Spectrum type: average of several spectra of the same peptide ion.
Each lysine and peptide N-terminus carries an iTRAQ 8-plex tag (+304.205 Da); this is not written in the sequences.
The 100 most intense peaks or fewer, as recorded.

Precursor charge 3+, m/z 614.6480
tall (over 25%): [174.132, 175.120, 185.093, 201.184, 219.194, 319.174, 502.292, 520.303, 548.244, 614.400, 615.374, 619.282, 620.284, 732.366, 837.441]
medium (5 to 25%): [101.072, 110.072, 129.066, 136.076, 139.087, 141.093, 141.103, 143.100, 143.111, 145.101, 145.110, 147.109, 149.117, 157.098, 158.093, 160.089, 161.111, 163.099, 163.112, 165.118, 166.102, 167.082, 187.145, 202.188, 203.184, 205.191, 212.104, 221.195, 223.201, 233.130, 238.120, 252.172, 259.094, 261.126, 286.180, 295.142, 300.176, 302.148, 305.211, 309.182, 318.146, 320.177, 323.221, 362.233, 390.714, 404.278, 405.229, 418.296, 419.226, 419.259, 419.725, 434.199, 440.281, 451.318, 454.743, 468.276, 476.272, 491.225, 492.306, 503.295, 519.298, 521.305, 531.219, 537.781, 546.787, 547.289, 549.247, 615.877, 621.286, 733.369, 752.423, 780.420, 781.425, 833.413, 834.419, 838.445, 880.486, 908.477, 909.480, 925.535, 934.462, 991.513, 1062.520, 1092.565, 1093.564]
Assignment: GGTPYGATTIAGGDGSR - 0.99
PTMs: only the fixed ones | Calculated monoisotopic mass: 1840.9222 Da | Matched intensity: 55% | Taxon: Escherichia coli | Stretches of unproven order: P4-Y5, G15-S16
Peak identities: 101.072 internal GA-CO, 129.066 internal GA, 136.076 imm(Y), 158.093 y1-NH3, 160.089 y3^2, 175.120 y1, 233.130 internal PY-CO, 261.126 internal PY, 286.180 internal TIA, 302.148 y3-NH3, 305.211 whole tag, 318.146 internal PYG, 319.174 y3, 320.177 y3+i, 362.233 b1, 419.259 b2, 434.199 y4, 491.225 y5, 492.306 a3, 502.292 b3-H2O, 503.295 b3-H2O+i, 520.303 b3, 521.305 b3+i, 531.219 y6-NH3, 548.244 y6, 549.247 y6+i, 619.282 y7, 620.284 y7+i, 621.286 y7+2i, 732.366 y8, 733.369 y8+i, 752.423 a5, 780.420 b5, 781.425 b5+i, 833.413 y9, 834.419 y9+i, 837.441 b6, 838.445 b6+i, 880.486 a7, 908.477 b7, 909.480 b7+i, 934.462 y10, 991.513 b8-H2O, 1062.520 y12, 1092.565 b9-H2O, 1093.564 b9-H2O+i

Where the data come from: Organism of origin: Escherichia coli. Note that fragmentation was by HCD.